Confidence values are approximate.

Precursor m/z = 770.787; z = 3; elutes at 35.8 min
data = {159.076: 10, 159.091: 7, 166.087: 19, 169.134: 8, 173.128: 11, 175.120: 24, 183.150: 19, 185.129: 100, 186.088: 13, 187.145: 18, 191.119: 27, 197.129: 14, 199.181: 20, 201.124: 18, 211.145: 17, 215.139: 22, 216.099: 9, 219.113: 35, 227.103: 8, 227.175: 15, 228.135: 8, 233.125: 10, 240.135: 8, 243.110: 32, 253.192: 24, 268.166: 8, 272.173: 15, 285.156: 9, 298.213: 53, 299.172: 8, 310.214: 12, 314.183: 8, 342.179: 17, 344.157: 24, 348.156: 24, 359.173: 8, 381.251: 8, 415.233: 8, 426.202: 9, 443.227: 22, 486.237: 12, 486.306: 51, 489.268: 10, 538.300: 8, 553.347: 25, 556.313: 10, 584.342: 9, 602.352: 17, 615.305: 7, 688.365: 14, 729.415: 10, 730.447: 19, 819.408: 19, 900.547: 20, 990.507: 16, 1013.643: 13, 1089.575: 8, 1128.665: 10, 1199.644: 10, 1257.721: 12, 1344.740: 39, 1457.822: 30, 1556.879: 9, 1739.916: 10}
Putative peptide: IAILTGGQVISEDLGIKLENVK
Assignment confidence: very high, 99%
Mods: none
Explained intensity: 38%
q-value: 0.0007
From protein: Chaperonin GroEL (groEL, A0A0K2G9S5)
Organism: Nitrospira moscoviensis
Termini: one end was not made by the enzyme
Fragment assignments:
185.129 b2
298.213 b3
1344.740 y12
243.110 internal GGQ
1457.822 y13
344.157 internal TGGQ
900.547 y8
730.447 y6
342.179 internal GGQV
602.352 y5
1013.643 y9
489.268 y4
729.415 y13 2+
1128.665 y10
216.099 internal TGG
1556.879 y14
584.342 y5-H2O
285.156 internal GQV

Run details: Sample source (organism): Nitrospira moscoviensis. Recorded for this sample: strain: M-1; genome: NZ_CP011801.1; material: cells; medium: NOB mineral salts medium with nitrite; setting: membrane bioreactor, steady state; extract: membrane protein fraction (DDM solubilised). The digesting enzyme was trypsin. Mass spectrometer used: Q Exactive.